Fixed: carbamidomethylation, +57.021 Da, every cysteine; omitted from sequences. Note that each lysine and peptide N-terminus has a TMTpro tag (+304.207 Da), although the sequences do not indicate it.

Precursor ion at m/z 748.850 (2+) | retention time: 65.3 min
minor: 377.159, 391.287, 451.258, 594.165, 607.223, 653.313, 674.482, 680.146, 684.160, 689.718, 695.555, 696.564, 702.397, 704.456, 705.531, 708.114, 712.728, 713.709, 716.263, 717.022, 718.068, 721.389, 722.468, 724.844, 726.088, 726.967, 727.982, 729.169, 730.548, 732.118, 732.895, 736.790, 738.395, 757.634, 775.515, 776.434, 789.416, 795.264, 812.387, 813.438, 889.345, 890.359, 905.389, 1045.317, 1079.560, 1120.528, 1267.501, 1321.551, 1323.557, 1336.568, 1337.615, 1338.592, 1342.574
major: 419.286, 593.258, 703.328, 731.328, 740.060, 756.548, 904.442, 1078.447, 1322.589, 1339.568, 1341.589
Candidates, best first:
1. NPWSDSESDR (prob. 99%)
PTMs: only the fixed ones | Calculated mass: 1495.6864 Da | Explained intensity: 27% | Bonds covered: 6 of 9 | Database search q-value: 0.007 | Protein match: DNA topoisomerase 2-alpha (TOP2A, P11388) | Species: Homo sapiens | Order not shown by the fragments: P2-W3, S6-E7, S8-D9
Peak identities:
ion	m/z
y5	593.26
b3	702.40
b4	789.42
b5	904.44
y9	1078.45
b7	1120.53
b9	1322.59

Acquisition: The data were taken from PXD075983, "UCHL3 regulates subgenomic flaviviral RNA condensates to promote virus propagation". The sample is from Homo sapiens. Recorded for this sample: strain: HEK293; material: streptavidin pulldown of cell lysate; extract: biotinylated proteins (BASU proximity labelling, streptavidin enrichment); mixed conditions: ZIKV sfRNA-BoxB or control RNA motif, Zika virus or mock infection. Digestion protease: trypsin. Instrument: Q Exactive HF, CID.